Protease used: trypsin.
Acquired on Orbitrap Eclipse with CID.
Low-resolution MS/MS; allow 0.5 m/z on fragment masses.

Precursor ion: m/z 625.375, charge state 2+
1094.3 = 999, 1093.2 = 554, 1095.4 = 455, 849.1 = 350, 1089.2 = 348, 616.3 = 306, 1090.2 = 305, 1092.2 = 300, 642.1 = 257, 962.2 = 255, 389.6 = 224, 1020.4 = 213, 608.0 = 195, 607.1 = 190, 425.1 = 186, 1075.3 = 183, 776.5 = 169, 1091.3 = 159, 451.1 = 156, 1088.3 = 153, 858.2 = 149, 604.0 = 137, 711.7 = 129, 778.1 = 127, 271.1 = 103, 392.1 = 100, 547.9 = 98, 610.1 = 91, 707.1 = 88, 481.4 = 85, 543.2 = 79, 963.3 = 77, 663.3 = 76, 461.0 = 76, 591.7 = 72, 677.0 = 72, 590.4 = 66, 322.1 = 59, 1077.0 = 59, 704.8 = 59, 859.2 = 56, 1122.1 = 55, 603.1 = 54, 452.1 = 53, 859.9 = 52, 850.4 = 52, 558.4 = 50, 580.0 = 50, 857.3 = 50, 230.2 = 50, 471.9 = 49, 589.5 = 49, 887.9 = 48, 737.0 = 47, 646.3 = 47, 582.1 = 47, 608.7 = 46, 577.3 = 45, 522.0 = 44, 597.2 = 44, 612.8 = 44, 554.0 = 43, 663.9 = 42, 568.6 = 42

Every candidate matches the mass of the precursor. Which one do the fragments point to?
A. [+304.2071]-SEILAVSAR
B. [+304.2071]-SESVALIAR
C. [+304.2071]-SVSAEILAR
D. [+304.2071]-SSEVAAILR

D, that is, [+304.2071]-SSEVAAILR. Matched b and y ion counts: 4 for A, 10 for B, 5 for C and 12 for D.

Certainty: 99%
Peak labels: b1 = 392.1 | a2 = 451.1 | b2-H2O = 461.0 | y5 = 543.2 | a3 = 580.0 | b3 = 608.0 | precursor-H2O++ = 616.3 | y6 = 642.1 | b4 = 707.1 | b5 = 778.1 | b6 = 849.1 | y8 = 858.2 | y8 isotope = 859.2 | b7 = 962.2 | b7 isotope = 963.3 | b8 = 1075.3